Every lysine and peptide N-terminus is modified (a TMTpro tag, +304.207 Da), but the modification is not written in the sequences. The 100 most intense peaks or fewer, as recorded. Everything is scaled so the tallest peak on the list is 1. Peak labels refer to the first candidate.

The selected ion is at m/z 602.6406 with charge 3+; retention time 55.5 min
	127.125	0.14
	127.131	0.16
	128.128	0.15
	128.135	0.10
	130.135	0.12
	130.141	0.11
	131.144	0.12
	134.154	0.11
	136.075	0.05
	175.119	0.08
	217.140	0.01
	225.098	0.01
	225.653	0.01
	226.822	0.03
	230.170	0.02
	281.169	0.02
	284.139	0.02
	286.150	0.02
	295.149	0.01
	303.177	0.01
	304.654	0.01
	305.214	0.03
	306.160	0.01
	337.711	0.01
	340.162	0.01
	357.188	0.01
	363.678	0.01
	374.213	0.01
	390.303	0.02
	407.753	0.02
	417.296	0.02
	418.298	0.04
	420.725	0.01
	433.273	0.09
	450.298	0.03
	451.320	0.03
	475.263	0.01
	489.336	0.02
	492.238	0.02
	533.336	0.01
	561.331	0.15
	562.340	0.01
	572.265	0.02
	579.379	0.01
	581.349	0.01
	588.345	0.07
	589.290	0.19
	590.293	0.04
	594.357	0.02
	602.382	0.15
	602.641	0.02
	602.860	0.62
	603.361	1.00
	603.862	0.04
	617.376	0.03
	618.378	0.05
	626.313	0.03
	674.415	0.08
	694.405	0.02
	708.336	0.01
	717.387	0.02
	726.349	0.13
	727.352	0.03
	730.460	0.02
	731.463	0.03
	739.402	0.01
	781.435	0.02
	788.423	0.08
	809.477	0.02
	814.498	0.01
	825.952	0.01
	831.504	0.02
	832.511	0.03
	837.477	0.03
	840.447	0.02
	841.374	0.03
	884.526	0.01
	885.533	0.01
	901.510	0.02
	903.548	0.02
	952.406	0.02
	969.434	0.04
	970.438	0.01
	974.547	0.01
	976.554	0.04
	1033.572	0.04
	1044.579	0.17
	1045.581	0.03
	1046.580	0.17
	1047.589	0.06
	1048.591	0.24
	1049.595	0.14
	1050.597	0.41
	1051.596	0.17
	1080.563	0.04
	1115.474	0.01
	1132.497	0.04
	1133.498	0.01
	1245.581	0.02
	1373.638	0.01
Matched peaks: {"175.119": "y(1)", "306.160": "y(2)", "492.238": "y(3)", "589.290": "y(4)", "295.149": "y(4)(2+)", "726.349": "y(5)", "363.678": "y(5)(2+)", "841.374": "y(6)", "969.434": "y(7)", "1132.497": "y(8)", "1245.581": "y(9)", "1373.638": "y(10)", "433.273": "b(1)", "561.331": "b(2)", "674.415": "b(3)", "837.477": "b(4)", "1080.563": "b(6)", "572.265": "y(4)-17", "952.406": "y(7)-17", "1115.474": "y(8)-17", "533.336": "a(2)", "809.477": "a(4)", "602.641": "precursor(3+)", "136.075": "imm. Y", "305.214": "whole tag", "127.125": "reporter ion", "127.131": "reporter ion", "128.128": "reporter ion", "128.135": "reporter ion", "130.135": "reporter ion", "130.141": "reporter ion", "131.144": "reporter ion", "134.154": "reporter ion", "590.293": "y(4)+i", "727.352": "y(5)+i", "970.438": "y(7)+i", "1133.498": "y(8)+i"}
Leading candidate: QQLYQDHPWMR
Estimated confidence: 99%
Theoretical neutral mass: 1804.9004 Da
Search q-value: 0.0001
Another precursor seems to contribute: IAELTAQR (2+, m/z 603.36): y(2) 303.177, y(3) 374.213, y(4) 475.263, b(2) 489.336, y(5) 588.345, b(3) 618.378, y(6) 717.387, b(4) 731.463, y(7) 788.423, b(5) 832.511, b(6) 903.548

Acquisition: Proteolysis was carried out with trypsin. Which instrument? Orbitrap Fusion Lumos.